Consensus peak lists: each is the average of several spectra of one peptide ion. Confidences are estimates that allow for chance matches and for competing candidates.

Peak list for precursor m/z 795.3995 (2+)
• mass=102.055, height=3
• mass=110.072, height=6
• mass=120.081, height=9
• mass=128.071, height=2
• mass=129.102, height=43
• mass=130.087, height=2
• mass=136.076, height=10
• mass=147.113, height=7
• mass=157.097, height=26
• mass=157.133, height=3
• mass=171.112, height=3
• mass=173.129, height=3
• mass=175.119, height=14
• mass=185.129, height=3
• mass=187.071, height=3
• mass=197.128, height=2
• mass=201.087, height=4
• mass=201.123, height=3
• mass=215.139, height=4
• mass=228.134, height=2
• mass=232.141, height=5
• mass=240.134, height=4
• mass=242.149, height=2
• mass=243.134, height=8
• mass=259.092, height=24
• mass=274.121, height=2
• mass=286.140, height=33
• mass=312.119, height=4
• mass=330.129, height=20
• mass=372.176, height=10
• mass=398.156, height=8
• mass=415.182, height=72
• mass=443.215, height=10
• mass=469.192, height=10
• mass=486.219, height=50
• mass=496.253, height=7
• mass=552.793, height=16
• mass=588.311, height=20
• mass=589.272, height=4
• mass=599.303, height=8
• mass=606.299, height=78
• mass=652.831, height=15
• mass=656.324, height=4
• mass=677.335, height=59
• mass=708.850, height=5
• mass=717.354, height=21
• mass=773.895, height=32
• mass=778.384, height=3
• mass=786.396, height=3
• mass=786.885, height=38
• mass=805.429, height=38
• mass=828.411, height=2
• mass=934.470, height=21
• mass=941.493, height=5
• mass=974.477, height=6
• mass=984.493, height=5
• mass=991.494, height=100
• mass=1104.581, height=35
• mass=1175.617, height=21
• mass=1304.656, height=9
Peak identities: y1+ +R at 175.119, y2+ +G at 232.141, y5+ +PYN at 606.299, y6+ +A at 677.335, y7+ +K at 805.429, y8+ +E at 934.470, y9+ +G at 991.494, y9++ at 496.253, y10+ +L at 1104.581, y10++ at 552.793, y11+ +A at 1175.617, y11++ at 588.311, y12+ +E at 1304.656, y12++ at 652.831, y13++ +E at 717.354, b1+ +(carb)-I at 157.097, b2+ +E at 286.140, b3+ +E at 415.182, b4+ +A at 486.219, b5+ +L at 599.303, b6+ +G at 656.324, b9+ +EKA at 984.493, y5-NH3+ at 589.272, y9-NH3+ at 974.477, a1+ at 129.102, parent-H2O++ at 786.396, parent-NH3++ at 786.885, int. AL-CO at 157.133, int. LG at 171.112, int. AL at 185.129, int. GE at 187.071, int. EA at 201.087, int. ALG at 242.149, int. EE at 259.092, int. EEA-H2O at 312.119, int. EEA at 330.129, int. EEAL at 443.215, immonium E at 102.055, immonium Y at 136.076
Best hit: (carb)-IEEALGEKAPYNGR (confident)
Chemical formula: C68H108N20O24
Calculated mass: 1588.7845 Da
Explained intensity: 87%
Cleavages seen: 11 of 13
Source protein: Enolase (eno, P0A6P9)
Location: 412-425
Taxon: Escherichia coli

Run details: The origin of the sample is Escherichia coli. The peptide ions were fragmented by HCD.